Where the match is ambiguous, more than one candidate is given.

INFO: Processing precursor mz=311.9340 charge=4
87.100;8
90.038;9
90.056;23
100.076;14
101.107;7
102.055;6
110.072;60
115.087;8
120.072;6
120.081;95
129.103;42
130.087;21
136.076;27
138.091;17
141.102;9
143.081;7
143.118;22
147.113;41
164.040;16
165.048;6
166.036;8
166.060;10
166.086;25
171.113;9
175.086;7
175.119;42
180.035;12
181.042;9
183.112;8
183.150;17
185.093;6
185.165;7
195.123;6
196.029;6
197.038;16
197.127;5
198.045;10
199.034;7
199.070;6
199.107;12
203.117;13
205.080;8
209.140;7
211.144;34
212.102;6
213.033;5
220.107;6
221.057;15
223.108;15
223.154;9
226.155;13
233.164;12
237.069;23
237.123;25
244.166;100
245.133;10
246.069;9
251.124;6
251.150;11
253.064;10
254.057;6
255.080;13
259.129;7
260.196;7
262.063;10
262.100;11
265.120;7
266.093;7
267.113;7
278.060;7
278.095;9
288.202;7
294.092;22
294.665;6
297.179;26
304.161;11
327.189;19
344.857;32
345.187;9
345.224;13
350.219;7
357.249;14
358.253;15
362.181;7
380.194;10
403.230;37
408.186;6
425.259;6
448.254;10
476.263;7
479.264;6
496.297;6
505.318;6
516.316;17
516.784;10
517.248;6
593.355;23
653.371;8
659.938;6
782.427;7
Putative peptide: IVHLEHIVER
Confidence: firm, 99%
Modifications: none
Elemental formula: C56H93N17O15
Monoisotopic mass: 1243.7037 Da
Matched intensity: 18%
Bond coverage: 7 of 9
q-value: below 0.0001
Protein's organism: Caenorhabditis elegans
Residues whose order the peaks leave open: I1-V2, L4-E5
Explained peaks: {"Imm-H": 110.072, "y(1)": 175.119, "y(3)": 403.230, "y(8)+++": 344.857, "y(5)++": 327.189, "y(4)": 516.316, "y(2)": 304.161, "y(8)++": 516.784, "y(7)++": 448.254, "y(5)": 653.371, "b(3)": 350.219, "a(2)": 185.165, "Imm-E": 102.055}

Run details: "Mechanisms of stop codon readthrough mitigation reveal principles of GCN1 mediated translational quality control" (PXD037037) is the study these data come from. Organisms in this study: Caenorhabditis elegans and Homo sapiens. The proteins had been digested by trypsin. MS/MS on Q Exactive HF, fragmentation by HCD.